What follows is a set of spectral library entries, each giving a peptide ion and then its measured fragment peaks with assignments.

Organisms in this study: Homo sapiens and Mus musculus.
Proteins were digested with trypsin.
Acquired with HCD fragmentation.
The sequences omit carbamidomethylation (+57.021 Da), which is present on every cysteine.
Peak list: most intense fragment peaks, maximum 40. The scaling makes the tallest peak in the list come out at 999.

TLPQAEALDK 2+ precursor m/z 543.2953
(110.071,44)
(115.087,60)
(120.081,48)
(129.066,13)
(129.102,111) "y1-H2O+"
(130.086,49) "y1-NH3+"
(136.076,42)
(143.118,24)
(147.113,103) "y1+"
(173.128,16)
(175.119,28)
(185.128,17) "int(AL)"
(187.144,766) "a2+"
(198.123,50) "int(PQ-CO)"
(215.139,124) "b2+"
(226.119,174) "int(PQ)"
(262.140,61) "y2+"
(272.124,15) "int(AEA)"
(297.155,43) "int(PQA)"
(375.223,19) "y3+"
(378.697,16) "y7-H2O++"
(426.200,54) "int(PQAE)"
(427.220,14) "y8-H2O++"
(427.717,144) "y8-NH3++"
(436.229,999) "y8++"
(446.261,57) "y4+"
(497.234,65) "int(PQAEA)"
(575.306,45) "y5+"
(582.321,21)
(610.318,56) "int(PQAEAL)"
(646.341,274) "y6+"
(725.344,75)
(743.363,18)
(756.388,26) "y7-H2O+"
(757.371,78) "y7-NH3+"
(774.398,168) "y7+"
(790.446,14)
(836.417,14)
(853.445,24) "y8-H2O+"
(871.451,632) "y8+"
Confidence: 0.99